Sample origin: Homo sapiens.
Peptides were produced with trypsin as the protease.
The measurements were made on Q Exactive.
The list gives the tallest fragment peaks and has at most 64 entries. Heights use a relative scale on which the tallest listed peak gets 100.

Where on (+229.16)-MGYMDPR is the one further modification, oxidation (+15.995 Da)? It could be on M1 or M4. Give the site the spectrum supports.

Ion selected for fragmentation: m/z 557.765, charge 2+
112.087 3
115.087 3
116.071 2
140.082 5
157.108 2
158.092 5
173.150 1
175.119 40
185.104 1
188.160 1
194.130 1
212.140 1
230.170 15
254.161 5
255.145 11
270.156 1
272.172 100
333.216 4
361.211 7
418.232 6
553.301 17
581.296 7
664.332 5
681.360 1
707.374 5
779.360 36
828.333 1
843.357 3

The modification is placed on M4, which gives (+229.16)-MGYM(+15.99)DPR. Take b_1 at 361.211, b_2 at 418.232 and b_3 at 581.296: this evidence fits M4 and not M1.

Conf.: 0.99
Assignments: 272.172: y_2, 175.119: y_1, 779.360: b_5-CH4SO, 553.301: a_3, 230.170: cleaved tag, 255.145: y_2-NH3, 361.211: b_1, 581.296: b_3, 418.232: b_2, 254.161: y_2-H2O, 158.092: y_1-NH3, 664.332: b_4-CH4SO, 333.216: a_1, 112.087: Imm-R-NH3, 843.357: b_5, 157.108: y_1-H2O